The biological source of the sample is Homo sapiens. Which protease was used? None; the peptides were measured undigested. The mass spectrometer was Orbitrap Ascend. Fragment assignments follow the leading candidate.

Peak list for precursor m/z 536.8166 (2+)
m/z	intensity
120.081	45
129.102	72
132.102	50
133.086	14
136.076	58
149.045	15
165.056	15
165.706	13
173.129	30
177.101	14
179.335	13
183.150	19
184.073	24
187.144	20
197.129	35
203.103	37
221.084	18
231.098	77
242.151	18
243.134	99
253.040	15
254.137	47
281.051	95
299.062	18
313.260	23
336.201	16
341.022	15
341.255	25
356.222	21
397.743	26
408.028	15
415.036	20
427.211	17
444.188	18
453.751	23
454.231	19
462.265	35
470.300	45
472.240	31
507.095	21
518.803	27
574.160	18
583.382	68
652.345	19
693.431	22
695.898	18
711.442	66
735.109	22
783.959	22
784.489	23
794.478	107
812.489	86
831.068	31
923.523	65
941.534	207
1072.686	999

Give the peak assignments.
132.10: y1, 243.13: y2-H2O, 313.26: a3, 341.26: b3, 356.22: b6++, 397.74: b7-H2O++, 462.27: b8-H2O++, 470.30: b4, 472.24: y4-H2O, 583.38: b5, 693.43: b6-H2O, 711.44: b6, 784.49: a7, 794.48: b7-H2O, 812.49: b7, 923.52: b8-H2O, 941.53: b8

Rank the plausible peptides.
KVLELQTEL (prob. 0.99)

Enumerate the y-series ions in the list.
y1.

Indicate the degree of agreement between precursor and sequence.
Taking 536.8161 as the calculated m/z, the error equals +1.0 ppm.

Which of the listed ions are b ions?
b3, b4, b5, b6, b7 and b8.

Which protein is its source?
Protein bicaudal D homolog 2 (BICD2, Q8TD16), residues 117 to 125.